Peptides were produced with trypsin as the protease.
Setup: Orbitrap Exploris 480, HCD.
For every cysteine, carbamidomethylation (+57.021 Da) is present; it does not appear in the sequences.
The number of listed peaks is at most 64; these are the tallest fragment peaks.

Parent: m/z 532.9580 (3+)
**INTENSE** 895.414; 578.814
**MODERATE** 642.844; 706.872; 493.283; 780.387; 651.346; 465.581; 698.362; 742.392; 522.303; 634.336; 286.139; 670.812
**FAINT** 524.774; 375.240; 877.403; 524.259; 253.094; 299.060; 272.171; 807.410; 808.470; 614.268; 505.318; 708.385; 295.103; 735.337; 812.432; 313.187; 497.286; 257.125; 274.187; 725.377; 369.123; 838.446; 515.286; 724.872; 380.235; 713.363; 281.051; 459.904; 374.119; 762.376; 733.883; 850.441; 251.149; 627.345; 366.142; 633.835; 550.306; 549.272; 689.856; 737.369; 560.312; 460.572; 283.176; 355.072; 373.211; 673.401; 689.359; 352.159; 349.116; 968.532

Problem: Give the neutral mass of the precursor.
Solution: 1595.852 Da [(m/z − 1.00728) × 3].

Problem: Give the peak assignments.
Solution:
m/z 272.17: y2+
m/z 313.19: b3+
m/z 380.24: y6++
m/z 493.28: y8++
m/z 550.31: y9++
m/z 578.81: y10++
m/z 633.84: y11-H2O++
m/z 634.34: y11-NH3++
m/z 642.84: y11++
m/z 698.36: y12-NH3++
m/z 706.87: y12++
m/z 733.88: y13-NH3++
m/z 742.39: y13++
m/z 968.53: y8-NH3+

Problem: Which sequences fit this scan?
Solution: LAQQGNPEAIRFPR (prob. 99%)